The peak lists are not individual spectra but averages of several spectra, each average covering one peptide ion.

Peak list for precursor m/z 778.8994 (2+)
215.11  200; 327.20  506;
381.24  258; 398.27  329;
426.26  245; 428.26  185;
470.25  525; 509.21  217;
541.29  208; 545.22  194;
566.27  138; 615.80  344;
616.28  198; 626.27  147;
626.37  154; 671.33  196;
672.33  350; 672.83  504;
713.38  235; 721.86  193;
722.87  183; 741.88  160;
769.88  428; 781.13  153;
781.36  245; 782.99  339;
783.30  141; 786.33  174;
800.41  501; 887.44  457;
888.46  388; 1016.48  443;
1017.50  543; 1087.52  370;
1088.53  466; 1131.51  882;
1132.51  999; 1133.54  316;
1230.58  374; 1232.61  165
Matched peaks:
- 327.20: b4
- 398.27: a5
- 426.26: b5
- 470.25: y4
- 541.29: b6
- 566.27: y10 2+
- 615.80: y11 2+
- 626.37: y5
- 672.33: y12 2+
- 672.83: y12 2+ M+1
- 713.38: y6
- 721.86: y13 2+
- 741.88: y14-NH3 2+
- 769.88: precursor-H2O 2+
- 800.41: y7
- 887.44: y8
- 888.46: y8 M+1
- 1016.48: y9
- 1017.50: y9 M+1
- 1087.52: b11
- 1088.53: b11 M+1
- 1131.51: y10
- 1132.51: y10 M+1
- 1230.58: y11
Call: GGVIVDESSSRPPEK (prob. 99%)
PTMs: none
Molecular formula: C65H109N19O25
Calculated monoisotopic mass: 1555.7842 Da
Order not fixed by the main ion series: P12-K15

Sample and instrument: The sample comes from Zea mays. Fragmented by CID.